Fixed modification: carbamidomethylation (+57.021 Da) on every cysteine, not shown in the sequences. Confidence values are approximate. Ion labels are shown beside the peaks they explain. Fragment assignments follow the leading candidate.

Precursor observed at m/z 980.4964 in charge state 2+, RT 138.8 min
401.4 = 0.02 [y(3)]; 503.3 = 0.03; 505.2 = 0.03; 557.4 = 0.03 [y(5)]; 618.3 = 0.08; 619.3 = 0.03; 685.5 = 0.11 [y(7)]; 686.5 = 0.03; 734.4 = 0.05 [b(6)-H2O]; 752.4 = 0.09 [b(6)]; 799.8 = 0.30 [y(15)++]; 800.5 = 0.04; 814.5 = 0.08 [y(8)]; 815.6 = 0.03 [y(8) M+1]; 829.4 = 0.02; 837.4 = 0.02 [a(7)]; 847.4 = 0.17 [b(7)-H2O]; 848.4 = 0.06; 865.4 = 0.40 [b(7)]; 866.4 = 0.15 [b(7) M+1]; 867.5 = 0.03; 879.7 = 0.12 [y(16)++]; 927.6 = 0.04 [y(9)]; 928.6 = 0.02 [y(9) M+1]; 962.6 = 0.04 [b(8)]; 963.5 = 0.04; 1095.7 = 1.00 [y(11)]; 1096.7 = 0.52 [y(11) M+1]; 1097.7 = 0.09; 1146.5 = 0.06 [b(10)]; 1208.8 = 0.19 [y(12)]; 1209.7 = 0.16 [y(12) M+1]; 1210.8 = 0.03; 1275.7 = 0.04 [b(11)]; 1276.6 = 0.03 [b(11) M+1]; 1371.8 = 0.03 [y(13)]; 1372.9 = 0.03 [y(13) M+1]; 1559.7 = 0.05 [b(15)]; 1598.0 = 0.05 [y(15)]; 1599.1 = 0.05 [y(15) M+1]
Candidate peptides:
  DSCPQ[Deamidated]YLPALEGAGVLIR | 95%
Mods: deamidation on Q5; Chemical formula: C86H138N22O28S; Calculated monoisotopic mass: 1958.9772 Da; Error: +0.6 ppm; Intensity explained: 88%; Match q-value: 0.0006; Organism: Magallana gigas; Precursor neutral mass: 1958.978 Da

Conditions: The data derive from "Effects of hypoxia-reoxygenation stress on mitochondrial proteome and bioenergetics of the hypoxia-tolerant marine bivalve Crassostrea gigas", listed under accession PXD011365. Origin (species): Magallana gigas. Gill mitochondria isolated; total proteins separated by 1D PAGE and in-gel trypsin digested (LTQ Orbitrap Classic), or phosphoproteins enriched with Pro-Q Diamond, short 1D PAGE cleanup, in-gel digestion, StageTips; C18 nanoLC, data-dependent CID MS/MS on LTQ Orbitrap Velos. Conditions of this sample: material: gill mitochondria; extract: phosphoprotein-enriched mitochondrial proteins. Proteins were digested with trypsin. Ions fragmented via CID. Fragment m/z values are accurate only to about 0.5.